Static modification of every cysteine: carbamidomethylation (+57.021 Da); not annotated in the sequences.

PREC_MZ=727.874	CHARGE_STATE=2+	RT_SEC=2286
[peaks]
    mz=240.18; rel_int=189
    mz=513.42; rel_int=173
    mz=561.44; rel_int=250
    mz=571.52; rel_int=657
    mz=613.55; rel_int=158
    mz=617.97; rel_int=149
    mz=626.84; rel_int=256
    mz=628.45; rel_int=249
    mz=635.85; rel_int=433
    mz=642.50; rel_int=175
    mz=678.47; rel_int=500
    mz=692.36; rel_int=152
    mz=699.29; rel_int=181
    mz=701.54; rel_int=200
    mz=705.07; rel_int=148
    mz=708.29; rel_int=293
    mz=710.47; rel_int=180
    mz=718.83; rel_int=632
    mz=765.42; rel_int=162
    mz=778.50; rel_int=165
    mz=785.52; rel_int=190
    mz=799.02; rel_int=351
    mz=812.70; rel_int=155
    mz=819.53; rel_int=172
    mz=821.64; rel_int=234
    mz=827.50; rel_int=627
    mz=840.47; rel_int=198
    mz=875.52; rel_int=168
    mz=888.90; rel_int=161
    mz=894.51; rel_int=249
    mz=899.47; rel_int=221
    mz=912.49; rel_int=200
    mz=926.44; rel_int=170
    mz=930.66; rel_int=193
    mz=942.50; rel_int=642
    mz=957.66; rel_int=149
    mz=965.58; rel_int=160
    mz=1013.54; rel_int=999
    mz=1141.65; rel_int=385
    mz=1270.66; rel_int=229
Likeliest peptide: ALEKADHEALAMR (confidence 0.99)
Modifications: none
Formula: C61H103N19O20S
Calculated mass: 1453.7347 Da
Bond coverage: 9 of 12
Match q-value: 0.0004
Peak annotations: 513.42: b5, 561.44: y5, 571.52: y10²⁺, 626.84: y11-H2O²⁺, 628.45: b6, 635.85: y11²⁺, 692.36: y12²⁺, 718.83: precursor-H2O²⁺, 765.42: b7, 827.50: y7, 894.51: b8, 942.50: y8, 965.58: b9, 1013.54: y9, 1141.65: y10, 1270.66: y11

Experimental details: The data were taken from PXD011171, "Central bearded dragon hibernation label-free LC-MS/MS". Sample organism: Pogona vitticeps. Digested with trypsin. Which instrument? Orbitrap Fusion Lumos. Expect fragment mass errors of up to 0.5 m/z.